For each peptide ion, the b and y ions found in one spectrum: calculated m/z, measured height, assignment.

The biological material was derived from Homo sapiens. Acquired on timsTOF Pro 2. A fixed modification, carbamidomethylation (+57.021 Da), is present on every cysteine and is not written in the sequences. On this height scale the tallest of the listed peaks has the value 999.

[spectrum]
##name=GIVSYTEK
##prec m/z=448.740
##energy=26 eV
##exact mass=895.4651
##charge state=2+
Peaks
    839.451 (55) (y7)
    750.367 (68) (b7)
    726.367 (999) (y6)
    627.298 (351) (y5)
    621.324 (42) (b6)
    540.266 (85) (y4)
    520.277 (122) (b5)
    377.203 (84) (y3)
    357.213 (110) (b4)
    276.155 (93) (y2)

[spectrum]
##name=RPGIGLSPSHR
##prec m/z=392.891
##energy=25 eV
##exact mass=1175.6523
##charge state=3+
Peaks
    923.506 (198) (y9)
    866.484 (232) (y8)
    753.400 (261) (y7)
    696.379 (320) (y6)
    681.404 (699) (b7)
    594.372 (624) (b6)
    583.295 (472) (y5)
    496.263 (999) (y4)
    481.288 (485) (b5)
    424.267 (245) (b4)
    399.210 (624) (y3)
    312.178 (531) (y2)
    311.183 (497) (b3)
    254.161 (480) (b2)
    248.635 (493) (y4²⁺)

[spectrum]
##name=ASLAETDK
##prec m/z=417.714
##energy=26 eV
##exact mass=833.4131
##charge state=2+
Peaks
    763.383 (261) (y7)
    676.351 (711) (y6)
    563.267 (999) (y5)
    492.230 (266) (y4)
    363.187 (190) (y3)
    272.160 (111) (b3)
    262.140 (108) (y2)

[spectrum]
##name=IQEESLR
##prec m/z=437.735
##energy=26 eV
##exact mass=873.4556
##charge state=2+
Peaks
    761.379 (617) (y6)
    700.351 (48) (b6)
    633.320 (999) (y5)
    587.267 (37) (b5)
    504.278 (194) (y4)
    500.235 (91) (b4)
    375.235 (316) (y3)
    371.193 (101) (b3)
    288.203 (128) (y2)
    242.150 (236) (b2)

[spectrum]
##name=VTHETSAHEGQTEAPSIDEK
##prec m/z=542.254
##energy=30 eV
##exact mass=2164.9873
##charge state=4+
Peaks
    1177.523 (274) (b11)
    1049.465 (188) (b10)
    992.443 (59) (b9)
    888.431 (263) (y8)
    888.413 (269) (b17²⁺)
    863.401 (124) (b8)
    850.392 (403) (y16²⁺)
    759.388 (247) (y7)
    739.829 (462) (b14²⁺)
    726.342 (403) (b7)
    704.310 (414) (b13²⁺)
    688.351 (913) (y6)
    655.305 (419) (b6)
    639.789 (569) (b12²⁺)
    591.298 (446) (y5)
    589.265 (553) (b11²⁺)
    568.273 (199) (b5)
    559.272 (370) (y10²⁺)
    525.236 (193) (b10²⁺)
    504.266 (419) (y4)
    496.725 (999) (b9²⁺)
    467.225 (736) (b4)
    432.204 (344) (b8²⁺)
    391.182 (258) (y3)
    380.198 (349) (y7²⁺)
    344.679 (655) (y6²⁺)
    338.182 (140) (b3)

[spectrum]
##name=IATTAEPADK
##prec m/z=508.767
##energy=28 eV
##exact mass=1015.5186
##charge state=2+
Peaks
    903.442 (332) (y9)
    870.420 (56) (b9)
    832.405 (999) (y8)
    755.393 (31) (b8)
    731.357 (320) (y7)
    630.309 (394) (y6)
    559.272 (82) (y5)
    458.261 (91) (b5)
    430.230 (184) (y4)
    387.224 (95) (b4)
    333.177 (58) (y3)
    286.176 (114) (b3)
    262.140 (128) (y2)

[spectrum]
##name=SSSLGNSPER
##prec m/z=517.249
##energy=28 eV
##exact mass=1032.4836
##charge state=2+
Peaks
    946.459 (119) (y9)
    859.427 (653) (y8)
    859.379 (141) (b9)
    772.395 (307) (y7)
    730.337 (87) (b8)
    659.311 (999) (y6)
    633.284 (180) (b7)
    602.289 (353) (y5)
    546.252 (274) (b6)
    488.246 (209) (y4)
    401.214 (523) (y3)
    375.187 (115) (b4)
    262.103 (184) (b3)

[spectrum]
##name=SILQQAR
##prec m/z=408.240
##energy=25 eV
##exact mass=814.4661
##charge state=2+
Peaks
    728.441 (34) (y6)
    641.362 (34) (b6)
    615.357 (999) (y5)
    570.325 (39) (b5)
    502.273 (544) (y4)
    442.266 (57) (b4)
    374.215 (333) (y3)
    314.207 (70) (b3)
    246.156 (94) (y2)

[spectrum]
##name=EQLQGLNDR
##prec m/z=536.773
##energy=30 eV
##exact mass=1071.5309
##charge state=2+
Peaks
    943.496 (8) (y8)
    898.427 (1) (b8)
    815.437 (642) (y7)
    783.400 (6) (b7)
    702.353 (644) (y6)
    669.357 (9) (b6)
    574.294 (999) (y5)
    556.273 (14) (b5)
    517.273 (122) (y4)
    499.251 (19) (b4)
    404.189 (169) (y3)
    371.193 (46) (b3)
    290.146 (30) (y2)
    258.108 (110) (b2)

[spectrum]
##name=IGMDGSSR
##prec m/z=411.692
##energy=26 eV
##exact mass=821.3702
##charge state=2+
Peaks
    709.293 (999) (y7)
    652.272 (218) (y6)
    521.231 (504) (y5)
    406.204 (277) (y4)
    349.183 (121) (y3)
    262.151 (99) (y2)

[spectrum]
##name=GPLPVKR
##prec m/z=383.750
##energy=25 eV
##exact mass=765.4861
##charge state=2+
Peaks
    709.472 (48) (y6)
    612.419 (268) (y5)
    592.382 (53) (b6)
    499.335 (999) (y4)
    464.287 (66) (b5)
    402.282 (161) (y3)
    303.214 (57) (y2)
    268.166 (86) (b3)

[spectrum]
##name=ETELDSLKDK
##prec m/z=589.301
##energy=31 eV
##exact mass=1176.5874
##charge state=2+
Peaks
    1048.552 (450) (y9)
    1031.489 (185) (b9)
    947.504 (999) (y8)
    818.462 (949) (y7)
    788.367 (285) (b7)
    705.378 (970) (y6)
    675.283 (143) (b6)
    590.351 (250) (y5)
    588.251 (400) (b5)
    503.319 (442) (y4)
    390.235 (178) (y3)
    360.140 (500) (b3)

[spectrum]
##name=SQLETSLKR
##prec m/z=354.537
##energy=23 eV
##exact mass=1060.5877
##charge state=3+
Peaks
    846.504 (572) (y7)
    759.388 (315) (b7)
    733.420 (821) (y6)
    604.378 (999) (y5)
    503.330 (368) (y4)
    423.756 (677) (y7²⁺)
    416.298 (638) (y3)
    367.214 (500) (y6²⁺)
    303.214 (532) (y2)
    302.692 (453) (y5²⁺)